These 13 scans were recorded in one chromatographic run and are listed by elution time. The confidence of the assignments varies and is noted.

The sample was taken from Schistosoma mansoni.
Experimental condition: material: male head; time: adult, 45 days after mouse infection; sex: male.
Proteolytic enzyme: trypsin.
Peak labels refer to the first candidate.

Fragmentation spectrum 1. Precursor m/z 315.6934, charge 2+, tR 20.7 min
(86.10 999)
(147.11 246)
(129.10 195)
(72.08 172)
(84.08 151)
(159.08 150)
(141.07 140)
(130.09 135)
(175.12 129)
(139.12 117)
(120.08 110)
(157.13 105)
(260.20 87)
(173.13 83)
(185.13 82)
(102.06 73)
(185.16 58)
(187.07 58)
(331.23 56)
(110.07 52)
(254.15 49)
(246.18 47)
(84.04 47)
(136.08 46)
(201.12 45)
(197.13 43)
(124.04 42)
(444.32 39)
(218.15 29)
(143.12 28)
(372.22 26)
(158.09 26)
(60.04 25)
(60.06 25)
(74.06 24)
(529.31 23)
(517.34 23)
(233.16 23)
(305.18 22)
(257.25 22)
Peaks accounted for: no ion series assigned
Potential peptides: no confident match

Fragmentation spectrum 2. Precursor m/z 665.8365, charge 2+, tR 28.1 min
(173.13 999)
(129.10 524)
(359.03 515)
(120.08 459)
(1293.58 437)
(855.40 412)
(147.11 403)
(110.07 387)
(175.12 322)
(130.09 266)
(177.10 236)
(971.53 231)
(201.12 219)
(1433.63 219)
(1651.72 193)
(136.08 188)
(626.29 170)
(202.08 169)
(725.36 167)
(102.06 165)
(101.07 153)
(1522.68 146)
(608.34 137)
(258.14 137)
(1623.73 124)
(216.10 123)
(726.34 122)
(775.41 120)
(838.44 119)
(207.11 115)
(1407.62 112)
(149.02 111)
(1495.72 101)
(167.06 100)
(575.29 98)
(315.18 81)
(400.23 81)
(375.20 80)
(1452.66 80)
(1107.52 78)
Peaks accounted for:
mz,ion
175.12,y1
575.29,y6
775.41,y8
971.53,y10
202.08,b2
Potential peptides:
  SNASPVTVGGANTR (0.75)
  anything else (0.25)

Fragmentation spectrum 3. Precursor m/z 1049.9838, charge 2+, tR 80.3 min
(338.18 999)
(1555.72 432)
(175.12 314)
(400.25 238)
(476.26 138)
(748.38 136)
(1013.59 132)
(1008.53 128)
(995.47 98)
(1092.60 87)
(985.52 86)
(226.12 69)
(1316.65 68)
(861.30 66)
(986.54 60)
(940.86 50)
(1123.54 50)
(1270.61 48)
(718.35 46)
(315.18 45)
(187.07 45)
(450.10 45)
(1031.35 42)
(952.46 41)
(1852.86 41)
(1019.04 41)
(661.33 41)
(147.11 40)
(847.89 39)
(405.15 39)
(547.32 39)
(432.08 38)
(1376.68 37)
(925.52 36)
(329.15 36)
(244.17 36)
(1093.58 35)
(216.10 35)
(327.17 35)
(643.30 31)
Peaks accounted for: no ion series assigned
Potential peptides: unknown

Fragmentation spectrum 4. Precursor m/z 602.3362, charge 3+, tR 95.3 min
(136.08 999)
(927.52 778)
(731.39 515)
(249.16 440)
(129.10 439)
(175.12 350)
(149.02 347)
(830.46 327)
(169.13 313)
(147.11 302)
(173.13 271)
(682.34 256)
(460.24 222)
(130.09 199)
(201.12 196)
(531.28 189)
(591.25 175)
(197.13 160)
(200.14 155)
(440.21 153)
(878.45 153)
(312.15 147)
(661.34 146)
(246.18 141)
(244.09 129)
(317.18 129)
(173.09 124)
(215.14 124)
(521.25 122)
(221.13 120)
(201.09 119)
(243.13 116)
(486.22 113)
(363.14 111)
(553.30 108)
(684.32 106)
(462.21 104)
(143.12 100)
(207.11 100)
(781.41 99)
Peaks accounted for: no ion series assigned
Potential peptides: no reliable match

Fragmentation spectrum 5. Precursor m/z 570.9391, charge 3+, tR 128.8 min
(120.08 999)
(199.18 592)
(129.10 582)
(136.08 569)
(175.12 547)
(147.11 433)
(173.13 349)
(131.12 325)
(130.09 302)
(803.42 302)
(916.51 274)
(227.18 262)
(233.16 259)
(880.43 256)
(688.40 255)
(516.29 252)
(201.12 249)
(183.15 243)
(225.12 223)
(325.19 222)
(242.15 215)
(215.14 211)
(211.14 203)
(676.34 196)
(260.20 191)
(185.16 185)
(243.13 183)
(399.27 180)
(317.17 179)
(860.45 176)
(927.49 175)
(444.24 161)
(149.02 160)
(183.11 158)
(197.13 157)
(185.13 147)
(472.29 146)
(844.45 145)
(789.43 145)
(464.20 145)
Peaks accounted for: no ion series assigned
Potential peptides: unknown

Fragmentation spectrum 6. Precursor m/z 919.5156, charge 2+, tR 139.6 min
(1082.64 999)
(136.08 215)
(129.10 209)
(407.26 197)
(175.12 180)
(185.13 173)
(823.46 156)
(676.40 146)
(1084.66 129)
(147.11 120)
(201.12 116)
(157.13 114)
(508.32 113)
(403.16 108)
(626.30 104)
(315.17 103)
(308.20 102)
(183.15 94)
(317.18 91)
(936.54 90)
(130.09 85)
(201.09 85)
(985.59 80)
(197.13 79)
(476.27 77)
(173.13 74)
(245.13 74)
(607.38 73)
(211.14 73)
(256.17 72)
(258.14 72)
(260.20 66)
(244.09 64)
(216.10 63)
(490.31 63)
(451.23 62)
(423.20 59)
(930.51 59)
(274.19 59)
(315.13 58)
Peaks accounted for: no ion series assigned
Potential peptides: none found

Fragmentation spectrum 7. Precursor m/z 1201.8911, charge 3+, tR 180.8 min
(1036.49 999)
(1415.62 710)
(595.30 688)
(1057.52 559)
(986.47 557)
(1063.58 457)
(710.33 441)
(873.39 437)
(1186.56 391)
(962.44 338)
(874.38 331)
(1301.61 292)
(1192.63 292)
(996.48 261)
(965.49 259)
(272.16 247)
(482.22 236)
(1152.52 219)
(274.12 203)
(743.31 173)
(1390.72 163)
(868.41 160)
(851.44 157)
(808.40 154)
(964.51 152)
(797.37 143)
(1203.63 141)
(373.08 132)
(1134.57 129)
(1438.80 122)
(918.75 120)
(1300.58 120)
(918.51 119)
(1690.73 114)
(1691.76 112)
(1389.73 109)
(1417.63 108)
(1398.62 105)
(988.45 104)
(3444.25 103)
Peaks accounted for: no ion series assigned
Potential peptides: no peptide assigned

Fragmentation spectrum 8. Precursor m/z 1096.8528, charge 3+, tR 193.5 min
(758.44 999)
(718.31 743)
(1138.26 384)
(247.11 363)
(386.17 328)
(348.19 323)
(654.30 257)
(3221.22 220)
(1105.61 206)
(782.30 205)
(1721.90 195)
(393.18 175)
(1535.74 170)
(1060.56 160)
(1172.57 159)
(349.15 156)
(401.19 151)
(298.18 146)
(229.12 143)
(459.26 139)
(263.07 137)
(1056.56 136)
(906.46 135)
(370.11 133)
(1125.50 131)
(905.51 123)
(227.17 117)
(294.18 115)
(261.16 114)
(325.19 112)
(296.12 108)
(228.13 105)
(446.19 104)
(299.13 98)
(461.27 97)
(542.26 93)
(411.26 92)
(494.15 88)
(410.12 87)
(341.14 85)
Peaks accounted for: no ion series assigned
Potential peptides: unidentified

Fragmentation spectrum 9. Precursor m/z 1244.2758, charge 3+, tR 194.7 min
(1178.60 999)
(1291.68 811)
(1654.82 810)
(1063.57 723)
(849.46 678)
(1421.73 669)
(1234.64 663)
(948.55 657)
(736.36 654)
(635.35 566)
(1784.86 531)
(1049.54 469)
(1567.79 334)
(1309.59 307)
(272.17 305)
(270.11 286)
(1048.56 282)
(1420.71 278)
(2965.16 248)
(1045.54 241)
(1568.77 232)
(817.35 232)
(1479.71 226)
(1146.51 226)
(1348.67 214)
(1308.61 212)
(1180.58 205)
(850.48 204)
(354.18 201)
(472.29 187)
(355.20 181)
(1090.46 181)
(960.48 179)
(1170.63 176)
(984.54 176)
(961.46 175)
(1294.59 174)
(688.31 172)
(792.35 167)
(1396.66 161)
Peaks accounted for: no ion series assigned
Potential peptides: no confident match

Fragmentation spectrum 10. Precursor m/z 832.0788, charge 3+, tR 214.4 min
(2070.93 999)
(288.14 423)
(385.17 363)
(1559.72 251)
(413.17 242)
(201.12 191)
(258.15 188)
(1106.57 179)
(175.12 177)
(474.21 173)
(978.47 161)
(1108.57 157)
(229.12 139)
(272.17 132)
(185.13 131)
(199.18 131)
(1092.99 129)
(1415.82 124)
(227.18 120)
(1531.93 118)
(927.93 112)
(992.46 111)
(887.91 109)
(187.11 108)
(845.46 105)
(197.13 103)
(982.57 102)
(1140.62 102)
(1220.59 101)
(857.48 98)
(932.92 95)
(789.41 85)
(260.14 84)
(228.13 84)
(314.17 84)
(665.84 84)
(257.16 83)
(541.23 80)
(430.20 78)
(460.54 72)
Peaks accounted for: no ion series assigned
Potential peptides: no reliable match

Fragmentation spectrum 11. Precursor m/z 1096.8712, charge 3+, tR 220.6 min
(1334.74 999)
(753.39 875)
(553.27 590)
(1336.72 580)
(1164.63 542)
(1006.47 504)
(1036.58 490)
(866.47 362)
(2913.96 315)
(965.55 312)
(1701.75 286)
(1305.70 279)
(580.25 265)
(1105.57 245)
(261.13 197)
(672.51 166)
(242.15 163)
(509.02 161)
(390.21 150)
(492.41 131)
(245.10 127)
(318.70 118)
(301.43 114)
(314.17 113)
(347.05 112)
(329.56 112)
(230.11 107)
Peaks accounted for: no ion series assigned
Potential peptides: no peptide assigned

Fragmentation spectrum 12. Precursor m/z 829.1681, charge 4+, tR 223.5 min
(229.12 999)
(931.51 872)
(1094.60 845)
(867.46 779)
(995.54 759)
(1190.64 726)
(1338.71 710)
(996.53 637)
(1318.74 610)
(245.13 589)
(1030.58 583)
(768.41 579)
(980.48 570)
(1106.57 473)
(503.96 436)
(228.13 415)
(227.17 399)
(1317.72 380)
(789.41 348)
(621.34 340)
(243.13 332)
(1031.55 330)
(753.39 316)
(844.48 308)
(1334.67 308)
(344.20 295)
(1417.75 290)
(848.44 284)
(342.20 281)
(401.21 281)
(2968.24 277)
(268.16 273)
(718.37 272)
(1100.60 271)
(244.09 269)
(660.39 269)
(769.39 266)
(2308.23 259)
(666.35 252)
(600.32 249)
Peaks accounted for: no ion series assigned
Potential peptides: not identified

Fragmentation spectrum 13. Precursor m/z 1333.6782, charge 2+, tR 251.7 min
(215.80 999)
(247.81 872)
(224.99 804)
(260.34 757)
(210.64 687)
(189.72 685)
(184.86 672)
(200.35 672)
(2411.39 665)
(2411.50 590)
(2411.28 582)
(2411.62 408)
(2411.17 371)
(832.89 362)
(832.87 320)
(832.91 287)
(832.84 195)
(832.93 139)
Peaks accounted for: no ion series assigned
Potential peptides: unassigned